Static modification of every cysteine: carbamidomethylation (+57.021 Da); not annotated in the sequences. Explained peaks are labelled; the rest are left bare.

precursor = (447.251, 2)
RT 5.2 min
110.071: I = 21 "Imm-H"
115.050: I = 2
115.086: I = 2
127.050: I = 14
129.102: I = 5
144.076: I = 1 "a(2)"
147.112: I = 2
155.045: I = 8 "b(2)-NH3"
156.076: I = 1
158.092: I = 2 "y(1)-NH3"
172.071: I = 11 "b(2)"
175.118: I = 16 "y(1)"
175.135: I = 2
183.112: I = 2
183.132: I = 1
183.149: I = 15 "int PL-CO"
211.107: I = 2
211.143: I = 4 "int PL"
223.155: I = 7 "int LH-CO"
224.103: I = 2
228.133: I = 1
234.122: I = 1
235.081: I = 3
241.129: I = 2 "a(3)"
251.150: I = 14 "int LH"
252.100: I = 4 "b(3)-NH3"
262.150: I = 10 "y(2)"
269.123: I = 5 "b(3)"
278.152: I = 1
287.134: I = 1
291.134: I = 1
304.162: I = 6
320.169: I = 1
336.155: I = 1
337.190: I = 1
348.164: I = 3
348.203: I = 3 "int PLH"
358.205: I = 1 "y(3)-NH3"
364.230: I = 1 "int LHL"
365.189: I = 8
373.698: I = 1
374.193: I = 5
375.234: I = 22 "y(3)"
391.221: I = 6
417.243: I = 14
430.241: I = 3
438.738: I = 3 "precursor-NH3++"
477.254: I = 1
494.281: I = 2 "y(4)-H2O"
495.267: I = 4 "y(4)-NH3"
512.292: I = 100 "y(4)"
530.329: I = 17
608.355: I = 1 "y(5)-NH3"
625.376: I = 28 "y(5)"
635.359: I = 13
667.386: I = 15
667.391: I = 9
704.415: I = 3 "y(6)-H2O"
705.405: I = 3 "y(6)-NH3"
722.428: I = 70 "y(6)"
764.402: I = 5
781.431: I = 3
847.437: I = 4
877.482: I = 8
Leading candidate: GNPLHLSR - almost certain
Modified residues: none
Formula: C38H64N14O11
Calculated mass: 892.4879 Da
Explained intensity: 68%
Bonds covered: 6 of 7
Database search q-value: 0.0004
Stretches of unproven order: G1-N2

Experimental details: Cell line proteomes, deep-scale with peptide fractionation; LC-MS/MS on an Orbitrap Fusion Lumos; reanalysed with MaxQuant. Proteolytic enzyme: trypsin. The experiment used Orbitrap Fusion Lumos as its mass spectrometer.